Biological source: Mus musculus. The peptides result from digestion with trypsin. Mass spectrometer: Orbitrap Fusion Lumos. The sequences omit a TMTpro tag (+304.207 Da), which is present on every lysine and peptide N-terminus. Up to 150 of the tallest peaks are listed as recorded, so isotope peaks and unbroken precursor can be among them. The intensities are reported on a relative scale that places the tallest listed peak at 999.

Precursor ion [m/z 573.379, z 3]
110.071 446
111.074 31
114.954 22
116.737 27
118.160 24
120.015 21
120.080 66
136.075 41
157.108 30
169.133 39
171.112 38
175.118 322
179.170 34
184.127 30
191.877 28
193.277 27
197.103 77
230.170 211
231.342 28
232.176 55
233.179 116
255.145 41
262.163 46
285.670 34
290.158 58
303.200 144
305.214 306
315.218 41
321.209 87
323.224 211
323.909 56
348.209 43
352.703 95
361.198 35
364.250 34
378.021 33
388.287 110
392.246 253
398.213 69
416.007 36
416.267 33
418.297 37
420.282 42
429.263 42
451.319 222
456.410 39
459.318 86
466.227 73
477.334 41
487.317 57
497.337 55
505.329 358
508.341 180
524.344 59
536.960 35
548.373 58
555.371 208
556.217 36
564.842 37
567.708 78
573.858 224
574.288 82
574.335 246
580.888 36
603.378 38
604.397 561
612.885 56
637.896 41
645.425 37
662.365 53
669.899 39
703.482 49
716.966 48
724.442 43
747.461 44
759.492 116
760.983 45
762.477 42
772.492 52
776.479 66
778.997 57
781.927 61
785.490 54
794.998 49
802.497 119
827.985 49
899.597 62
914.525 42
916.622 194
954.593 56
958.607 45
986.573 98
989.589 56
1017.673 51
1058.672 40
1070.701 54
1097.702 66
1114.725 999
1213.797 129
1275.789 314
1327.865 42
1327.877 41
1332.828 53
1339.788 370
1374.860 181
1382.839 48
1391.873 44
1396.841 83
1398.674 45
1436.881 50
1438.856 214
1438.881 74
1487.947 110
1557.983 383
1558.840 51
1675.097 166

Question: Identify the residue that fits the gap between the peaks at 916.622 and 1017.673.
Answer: Delta = 101.051; match: threonine (T) (residue mass 101.048).

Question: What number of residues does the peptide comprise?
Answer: Residue count: 10.

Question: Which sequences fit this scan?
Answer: SIVPTPVKIR 99%

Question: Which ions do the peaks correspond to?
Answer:
157.108: y1-18
175.118: y1
305.214: intact tag
364.250: a1
392.246: b1
477.334: a2
487.317: b2-18
505.329: b2
604.397: b3
703.482: y3-17
802.497: b5
899.597: y5-17
916.622: y5
1017.673: y6
1097.702: y7-17
1114.725: y7
1213.797: y8

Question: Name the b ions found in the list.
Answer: b1, b2, b3 and b5.

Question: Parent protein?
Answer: Hydroxymethylglutaryl-CoA lyase, mitochondrial (Hmgcl, P38060), residues 49 to 58.

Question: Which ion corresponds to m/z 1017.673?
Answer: Ion y6 is the peak at m/z 1017.673: the last 6 residues (TPVKIR), charge 1+.

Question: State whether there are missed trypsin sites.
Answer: After K8; 1 in total.